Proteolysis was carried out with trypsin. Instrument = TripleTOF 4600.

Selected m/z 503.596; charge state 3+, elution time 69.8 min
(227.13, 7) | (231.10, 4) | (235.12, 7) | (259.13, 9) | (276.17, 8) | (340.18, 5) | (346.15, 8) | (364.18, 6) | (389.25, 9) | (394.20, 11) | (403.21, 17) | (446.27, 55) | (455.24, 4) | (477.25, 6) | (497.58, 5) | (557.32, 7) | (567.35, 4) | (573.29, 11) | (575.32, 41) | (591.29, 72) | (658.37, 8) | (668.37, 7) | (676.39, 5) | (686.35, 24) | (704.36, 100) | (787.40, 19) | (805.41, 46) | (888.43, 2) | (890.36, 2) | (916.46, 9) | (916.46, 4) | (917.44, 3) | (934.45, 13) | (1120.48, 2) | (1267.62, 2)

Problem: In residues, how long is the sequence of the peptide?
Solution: Residue count: 13.

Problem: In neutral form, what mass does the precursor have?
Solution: The neutral mass is 1507.766 Da, from (m/z − 1.00728) × 3.

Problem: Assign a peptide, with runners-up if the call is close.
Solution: HPELNITEEGITR
Certainty: 0.99
Next best: n/a

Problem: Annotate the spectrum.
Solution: 276.17 -> y2+, 389.25 -> y3+, 446.27 -> y4+, 575.32 -> y5+, 686.35 -> y12++, 235.12 -> b2+, 477.25 -> b4+, 591.29 -> b5+, 704.36 -> b6+, 805.41 -> b7+, 403.21 -> b7++, 934.45 -> b8+, 346.15 -> b3-H2O+, 573.29 -> b5-H2O+, 787.40 -> b7-H2O+, 394.20 -> b7-H2O++, 916.46 -> b8-H2O+, 917.44 -> b8-NH3+, 497.58 -> precursor-H2O+++